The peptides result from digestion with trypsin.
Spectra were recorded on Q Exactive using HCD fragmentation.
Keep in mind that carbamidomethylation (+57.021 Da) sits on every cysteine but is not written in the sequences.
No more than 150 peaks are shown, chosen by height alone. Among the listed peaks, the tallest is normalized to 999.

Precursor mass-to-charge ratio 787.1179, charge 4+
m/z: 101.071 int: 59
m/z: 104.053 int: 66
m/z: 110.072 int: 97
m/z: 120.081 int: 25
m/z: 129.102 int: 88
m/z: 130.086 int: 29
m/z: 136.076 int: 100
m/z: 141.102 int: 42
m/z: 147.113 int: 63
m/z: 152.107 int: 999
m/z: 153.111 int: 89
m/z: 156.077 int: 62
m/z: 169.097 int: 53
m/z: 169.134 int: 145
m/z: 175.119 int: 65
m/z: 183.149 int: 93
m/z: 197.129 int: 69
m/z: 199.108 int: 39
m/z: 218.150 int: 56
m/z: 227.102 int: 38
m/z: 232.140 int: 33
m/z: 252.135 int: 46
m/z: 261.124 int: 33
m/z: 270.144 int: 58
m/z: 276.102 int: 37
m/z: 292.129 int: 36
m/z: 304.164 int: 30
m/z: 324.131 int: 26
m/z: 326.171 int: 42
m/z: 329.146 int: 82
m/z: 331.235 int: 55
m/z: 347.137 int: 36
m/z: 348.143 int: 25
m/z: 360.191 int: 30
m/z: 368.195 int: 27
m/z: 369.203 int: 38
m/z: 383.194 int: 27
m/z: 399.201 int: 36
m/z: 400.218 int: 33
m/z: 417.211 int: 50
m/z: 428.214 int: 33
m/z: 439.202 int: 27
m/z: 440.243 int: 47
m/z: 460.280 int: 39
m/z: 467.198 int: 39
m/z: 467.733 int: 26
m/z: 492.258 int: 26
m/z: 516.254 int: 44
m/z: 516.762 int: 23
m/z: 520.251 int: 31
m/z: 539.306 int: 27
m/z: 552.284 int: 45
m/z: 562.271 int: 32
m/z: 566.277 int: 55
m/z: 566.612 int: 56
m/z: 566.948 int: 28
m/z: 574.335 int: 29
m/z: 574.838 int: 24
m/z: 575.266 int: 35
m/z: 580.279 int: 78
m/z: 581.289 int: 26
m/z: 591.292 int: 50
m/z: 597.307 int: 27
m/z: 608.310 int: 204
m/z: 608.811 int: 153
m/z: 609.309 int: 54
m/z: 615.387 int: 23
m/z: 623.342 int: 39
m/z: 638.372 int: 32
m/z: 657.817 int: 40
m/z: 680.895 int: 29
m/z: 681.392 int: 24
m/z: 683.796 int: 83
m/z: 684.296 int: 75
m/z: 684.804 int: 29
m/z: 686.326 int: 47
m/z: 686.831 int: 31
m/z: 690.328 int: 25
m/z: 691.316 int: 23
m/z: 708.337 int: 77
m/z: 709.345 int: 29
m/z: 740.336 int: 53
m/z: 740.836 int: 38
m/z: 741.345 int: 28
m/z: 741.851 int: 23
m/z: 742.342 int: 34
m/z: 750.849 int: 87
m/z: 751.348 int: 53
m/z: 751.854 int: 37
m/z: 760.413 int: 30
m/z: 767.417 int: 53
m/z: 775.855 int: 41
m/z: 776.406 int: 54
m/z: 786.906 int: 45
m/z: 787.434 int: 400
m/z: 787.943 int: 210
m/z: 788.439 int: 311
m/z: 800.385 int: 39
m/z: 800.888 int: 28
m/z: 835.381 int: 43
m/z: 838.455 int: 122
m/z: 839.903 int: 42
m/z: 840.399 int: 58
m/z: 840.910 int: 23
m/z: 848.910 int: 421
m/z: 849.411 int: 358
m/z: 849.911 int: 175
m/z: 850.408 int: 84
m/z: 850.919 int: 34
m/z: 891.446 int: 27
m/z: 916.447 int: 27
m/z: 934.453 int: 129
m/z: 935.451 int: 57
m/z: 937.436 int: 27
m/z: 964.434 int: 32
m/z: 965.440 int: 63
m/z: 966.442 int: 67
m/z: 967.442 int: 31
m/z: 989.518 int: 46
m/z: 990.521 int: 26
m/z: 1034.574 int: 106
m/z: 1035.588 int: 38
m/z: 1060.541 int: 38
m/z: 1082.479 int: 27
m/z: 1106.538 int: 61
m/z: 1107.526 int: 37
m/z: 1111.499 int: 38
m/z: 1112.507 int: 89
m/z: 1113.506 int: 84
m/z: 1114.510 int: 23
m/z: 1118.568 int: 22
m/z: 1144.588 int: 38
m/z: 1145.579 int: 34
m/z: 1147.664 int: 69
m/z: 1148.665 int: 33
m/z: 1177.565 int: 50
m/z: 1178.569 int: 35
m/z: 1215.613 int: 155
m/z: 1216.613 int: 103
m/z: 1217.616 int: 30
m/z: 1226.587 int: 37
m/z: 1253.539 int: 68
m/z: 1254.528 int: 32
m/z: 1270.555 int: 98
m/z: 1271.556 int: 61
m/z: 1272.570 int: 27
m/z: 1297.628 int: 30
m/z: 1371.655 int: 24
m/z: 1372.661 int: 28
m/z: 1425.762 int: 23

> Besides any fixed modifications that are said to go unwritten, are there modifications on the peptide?
Yes, list crotonylation on K12.

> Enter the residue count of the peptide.
Number of residues: 27.

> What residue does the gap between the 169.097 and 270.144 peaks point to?
The spacing comes out at 101.047. That corresponds to threonine (T), residue mass 101.048.

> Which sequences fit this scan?
PATFYQMQDNGK(+68.03)PVEGHASQMHYELAK [fairly confident, 90%]

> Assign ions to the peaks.
147.11 [y1] | 218.15 [y2] | 331.24 [y3] | 460.28 [y4] | 623.34 [y5] | 760.41 [y6] | 891.45 [y7] | 1106.54 [y9] | 1177.57 [y10] | 657.82 [y11 2+] | 1371.66 [y12] | 686.33 [y12 2+] | 750.85 [y13 2+] | 800.39 [y14 2+] | 848.91 [y15 2+] | 566.28 [y15 3+] | 169.10 [b2] | 270.14 [b3] | 417.21 [b4] | 580.28 [b5] | 708.34 [b6] | 1082.48 [b9] | 1253.54 [b11] | 129.10 [y1-H2O] | 130.09 [y1-NH3] | 742.34 [y13-NH3 2+] | 839.90 [y15-H2O 2+] | 840.40 [y15-NH3 2+] | 252.14 [b3-H2O] | 399.20 [b4-H2O] | 562.27 [b5-H2O] | 690.33 [b6-H2O] | 691.32 [b6-NH3] | 141.10 [a2] | 552.28 [a5] | 324.13 [internal EGH] | 326.17 [internal PVE] | 347.14 [internal SQM] | 368.20 [internal NGK(+68.03)] | 383.19 [internal PVEG] | 439.20 [internal FYQ] | 520.25 [internal PVEGH] | 591.29 [internal PVEGHA] | 101.07 [imm. Q] | 104.05 [imm. M] | 110.07 [imm. H] | 120.08 [imm. F] | 136.08 [imm. Y] | 566.61 [y15 3+ iso1] | 566.95 [y15 3+ iso2] | 686.83 [y12 2+ iso1] | 709.35 [b6 iso1] | 751.35 [y13 2+ iso1] | 751.85 [y13 2+ iso2] | 800.89 [y14 2+ iso1] | 849.41 [y15 2+ iso1] | 849.91 [y15 2+ iso2] | 850.41 [y15 2+ iso3] | 1178.57 [y10 iso1] | 1372.66 [y12 iso1]

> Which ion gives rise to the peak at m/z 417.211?
You are looking at b4 at m/z 417.211, which corresponds to the first 4 residues (PATF), charge 1+.

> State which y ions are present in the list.
y1, y2, y3, y4, y5, y6, y7, y9, y10, y11, y12, y13, y14 and y15.